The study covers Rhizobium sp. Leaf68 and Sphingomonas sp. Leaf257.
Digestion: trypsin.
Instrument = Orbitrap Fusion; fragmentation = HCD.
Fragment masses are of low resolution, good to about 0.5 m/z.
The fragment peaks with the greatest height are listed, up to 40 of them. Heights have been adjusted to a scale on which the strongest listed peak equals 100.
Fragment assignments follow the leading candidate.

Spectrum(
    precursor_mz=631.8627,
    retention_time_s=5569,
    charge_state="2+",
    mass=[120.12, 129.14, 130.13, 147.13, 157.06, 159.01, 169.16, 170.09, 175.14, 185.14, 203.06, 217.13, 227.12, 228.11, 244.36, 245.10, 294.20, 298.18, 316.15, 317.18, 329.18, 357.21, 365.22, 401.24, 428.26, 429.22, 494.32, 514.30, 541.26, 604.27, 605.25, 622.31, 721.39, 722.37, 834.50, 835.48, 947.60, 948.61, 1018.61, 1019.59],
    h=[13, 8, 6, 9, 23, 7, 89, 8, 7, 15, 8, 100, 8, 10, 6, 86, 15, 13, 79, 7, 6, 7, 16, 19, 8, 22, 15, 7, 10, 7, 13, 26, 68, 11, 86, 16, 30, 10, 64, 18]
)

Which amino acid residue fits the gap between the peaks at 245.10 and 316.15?
For a gap of 71.05, the match is alanine (A), with residue mass 71.04.

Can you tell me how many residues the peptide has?
Its length is 11 residues.

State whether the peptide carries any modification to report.
No.

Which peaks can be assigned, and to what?
y1+ +K 147.13; y2+ +F 294.20; y3+ +A 365.22; y4+ +E 494.32; y5+ +Q 622.31; y6+ +V 721.39; y7+ +L 834.50; y8+ +I 947.60; y9+ +A 1018.61; b2+ +LM 245.10; b3+ +A 316.15; b4+ +I 429.22; y1-H2O+ 129.14; y5-H2O+ 604.27; y5-NH3+ 605.25; b2-H2O+ 227.12; b2-NH3+ 228.11; b3-H2O+ 298.18; a2+ 217.13; a4+ 401.24; a5+ 514.30; immonium F 120.12; y6+ M+1 722.37; y7+ M+1 835.48; y8+ M+1 948.61; y9+ M+1 1019.59

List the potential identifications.
LMAILVQEAFK
Assignment confidence: very high

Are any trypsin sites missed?
The peptide contains none.

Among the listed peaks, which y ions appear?
y1, y2, y3, y4, y5, y6, y7, y8 and y9.

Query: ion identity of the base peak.
m/z 217.13: a2+, the first 2 residues (LM), charge 1+, minus CO.